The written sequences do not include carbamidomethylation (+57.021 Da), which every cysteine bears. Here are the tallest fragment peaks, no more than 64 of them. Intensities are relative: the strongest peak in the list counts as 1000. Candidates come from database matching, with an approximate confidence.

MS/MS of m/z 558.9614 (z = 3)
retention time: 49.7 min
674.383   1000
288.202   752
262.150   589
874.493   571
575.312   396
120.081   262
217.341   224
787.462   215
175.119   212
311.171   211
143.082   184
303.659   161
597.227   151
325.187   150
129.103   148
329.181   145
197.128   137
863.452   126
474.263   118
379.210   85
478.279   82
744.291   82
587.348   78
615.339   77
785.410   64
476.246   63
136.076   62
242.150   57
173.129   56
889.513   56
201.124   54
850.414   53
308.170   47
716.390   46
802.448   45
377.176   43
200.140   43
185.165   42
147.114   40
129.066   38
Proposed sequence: KQELNQAFTHVFGR
Reliability: 0.90
Other candidates: nothing close
Modified residues: none
Elemental formula: C75H115N23O21
Calculated mass: 1673.8638 Da
Intensity explained: 13%
Cleavages seen: 6 of 13
Neutral mass: 1673.862 Da
Explained peaks:
120.081 → Imm-F
175.119 → y1
308.170 → y5++
379.210 → y3
478.279 → y4
615.339 → y5
716.390 → y6
863.452 → y7
Probable co-eluting peptide: AAVSIVVVDSR (2+), giving b2 143.082, b3 242.150, y2 262.150, b4 329.181, y4 476.246, y6 674.383

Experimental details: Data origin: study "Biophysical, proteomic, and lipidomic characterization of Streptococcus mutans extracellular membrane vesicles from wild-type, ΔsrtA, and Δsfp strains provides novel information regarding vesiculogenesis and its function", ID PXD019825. Sample: Streptococcus mutans serotype C. Recorded for this sample: material: cytoplasmic membrane; medium: Terleckyj defined medium; genotype: wild type. The protease here was trypsin. Instrument for these spectra: Q Exactive HF.